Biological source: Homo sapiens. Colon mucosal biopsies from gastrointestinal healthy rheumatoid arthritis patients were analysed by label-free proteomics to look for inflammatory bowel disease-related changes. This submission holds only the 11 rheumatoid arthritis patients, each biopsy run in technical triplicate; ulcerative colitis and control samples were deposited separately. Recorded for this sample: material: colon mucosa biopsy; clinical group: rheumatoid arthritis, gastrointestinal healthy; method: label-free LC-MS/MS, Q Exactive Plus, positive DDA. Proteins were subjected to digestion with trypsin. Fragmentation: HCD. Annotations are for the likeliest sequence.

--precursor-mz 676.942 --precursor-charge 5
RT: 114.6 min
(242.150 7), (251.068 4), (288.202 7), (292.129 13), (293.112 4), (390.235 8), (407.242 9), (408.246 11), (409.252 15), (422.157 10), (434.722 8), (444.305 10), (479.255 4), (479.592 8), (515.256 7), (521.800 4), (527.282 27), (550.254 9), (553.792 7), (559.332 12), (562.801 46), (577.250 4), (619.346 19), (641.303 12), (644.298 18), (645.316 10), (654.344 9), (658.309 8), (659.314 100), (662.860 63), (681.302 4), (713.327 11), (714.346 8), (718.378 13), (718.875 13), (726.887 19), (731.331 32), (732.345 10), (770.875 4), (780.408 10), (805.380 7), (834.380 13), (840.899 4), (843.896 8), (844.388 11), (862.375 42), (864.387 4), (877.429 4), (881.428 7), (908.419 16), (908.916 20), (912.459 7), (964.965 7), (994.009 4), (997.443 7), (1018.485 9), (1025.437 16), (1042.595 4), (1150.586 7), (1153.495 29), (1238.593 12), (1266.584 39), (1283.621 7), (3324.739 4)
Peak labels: {"y3": 444.31, "y4": 559.33, "y7++": 434.72, "y9++": 527.28, "y10++": 562.80, "y11++": 619.35, "y12++": 662.86, "y13++": 726.89, "y17++": 994.01, "b5": 515.26, "b6": 644.30, "b7": 731.33, "b8": 862.38, "b9": 1025.44, "b10": 1153.50, "b10++": 577.25, "b11": 1266.58, "b14++": 843.90, "b15++": 908.42, "b16++": 964.97, "y6-NH3": 714.35, "y10-H2O++": 553.79, "y12-NH3++": 654.34, "y13-NH3++": 718.38, "b7-H2O": 713.33, "a8": 834.38, "a9": 997.44, "a11": 1238.59, "int QI": 242.15, "int YQ": 292.13, "int YE": 293.11, "int YEE": 422.16, "int KYEE": 550.25, "y13-NH3++ 13C": 718.88, "b15++ 13C": 908.92}
Candidate peptides:
* SRAEAESMYQIKYEELQSLAGKHGDDLRR (confident, 99%)
Formula: C143H230N44O49S
Theoretical neutral mass: 3379.6579 Da
Matched intensity: 66%
Source protein: Keratin, type II cytoskeletal 8 (KRT8, P05787)
Position in protein: 274-302
Order taken from the database: S1-A5, Y13-E14, G21-K22, H23-D25, L27-R29